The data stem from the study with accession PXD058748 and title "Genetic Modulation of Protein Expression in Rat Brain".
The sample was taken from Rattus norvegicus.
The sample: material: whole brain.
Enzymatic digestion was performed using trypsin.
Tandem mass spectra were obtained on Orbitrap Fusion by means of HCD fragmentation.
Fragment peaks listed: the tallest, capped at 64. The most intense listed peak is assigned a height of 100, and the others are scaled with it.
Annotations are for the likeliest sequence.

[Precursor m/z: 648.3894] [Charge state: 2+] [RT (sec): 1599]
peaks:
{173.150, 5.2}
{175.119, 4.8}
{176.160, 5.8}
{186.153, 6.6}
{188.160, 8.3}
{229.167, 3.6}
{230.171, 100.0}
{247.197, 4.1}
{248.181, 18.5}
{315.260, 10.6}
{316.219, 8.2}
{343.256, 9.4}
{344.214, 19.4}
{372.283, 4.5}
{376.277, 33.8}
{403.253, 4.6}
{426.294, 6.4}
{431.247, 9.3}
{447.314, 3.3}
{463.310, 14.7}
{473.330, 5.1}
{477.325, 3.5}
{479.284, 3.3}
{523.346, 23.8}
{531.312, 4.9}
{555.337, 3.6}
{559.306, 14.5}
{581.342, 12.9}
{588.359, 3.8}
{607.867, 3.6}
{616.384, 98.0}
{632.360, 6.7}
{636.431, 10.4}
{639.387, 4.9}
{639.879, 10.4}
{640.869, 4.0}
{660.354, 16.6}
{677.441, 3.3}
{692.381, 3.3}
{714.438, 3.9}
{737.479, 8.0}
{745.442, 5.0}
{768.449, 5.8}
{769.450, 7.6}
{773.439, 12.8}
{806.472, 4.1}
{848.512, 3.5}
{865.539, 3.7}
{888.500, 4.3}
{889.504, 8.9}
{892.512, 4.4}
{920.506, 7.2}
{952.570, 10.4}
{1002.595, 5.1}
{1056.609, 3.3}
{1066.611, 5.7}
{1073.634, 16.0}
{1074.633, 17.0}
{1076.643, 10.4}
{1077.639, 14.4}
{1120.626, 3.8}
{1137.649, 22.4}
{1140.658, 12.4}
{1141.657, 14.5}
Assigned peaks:
| m/z | ion |
|---|---|
| 230.17 | tag ion |
| 316.22 | a1 |
| 344.21 | b1 |
| 376.28 | y1 |
| 403.25 | a2 |
| 431.25 | b2 |
| 523.35 | y2 |
| 531.31 | a3 |
| 559.31 | b3 |
| 632.36 | a4 |
| 636.43 | y3 |
| 639.39 | parent-18^2 |
| 639.88 | parent-17^2 |
| 660.35 | b4 |
| 737.48 | y4 |
| 745.44 | a5 |
| 773.44 | b5 |
| 848.51 | y5-17 |
| 865.54 | y5 |
| 892.51 | a6 |
| 920.51 | b6 |
| 952.57 | y6 |
Top candidate: [TMT6plex]-NSQTLFK[TMT6plex]
Confidence: almost certain, 99%
Theoretical neutral mass: 1294.7651 Da | Mass error: -0.6 ppm | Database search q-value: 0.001 | Protein match: Erythrocyte membrane protein band 4.1-like 2 (Epb41l2, A0A0G2K162) | Stretches of unproven order: none